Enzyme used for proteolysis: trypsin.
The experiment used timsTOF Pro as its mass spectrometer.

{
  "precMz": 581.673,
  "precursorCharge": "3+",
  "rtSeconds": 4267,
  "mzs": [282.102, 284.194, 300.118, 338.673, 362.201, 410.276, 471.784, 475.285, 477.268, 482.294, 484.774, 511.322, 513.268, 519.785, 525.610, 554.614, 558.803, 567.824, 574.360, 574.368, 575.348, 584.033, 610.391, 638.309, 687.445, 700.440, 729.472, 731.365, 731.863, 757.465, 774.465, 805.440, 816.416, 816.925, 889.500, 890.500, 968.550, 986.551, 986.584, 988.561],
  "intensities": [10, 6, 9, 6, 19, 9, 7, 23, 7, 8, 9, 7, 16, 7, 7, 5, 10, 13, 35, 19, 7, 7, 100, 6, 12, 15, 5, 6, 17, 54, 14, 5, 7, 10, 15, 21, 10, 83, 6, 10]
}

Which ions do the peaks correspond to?
362.201 y3 +TNK | 475.285 y4 +L | 574.360 y5 +V | 687.445 y6 +I | 774.465 y7 +S | 889.500 y8 +D | 986.551 y9 +P | 410.276 b4 | 511.322 b5 +T | 610.391 b6 +V | 757.465 b7 +F | 968.550 y9-H2O | 484.774 y9-H2O²⁺ | 558.803 y10-NH3²⁺ | 519.785 b10-H2O²⁺ | 300.118 internal PDS | 482.294 internal PAITV

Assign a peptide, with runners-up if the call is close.
KPAITVFPDSIVLTNK
Match confidence: 99%
Close rivals: none found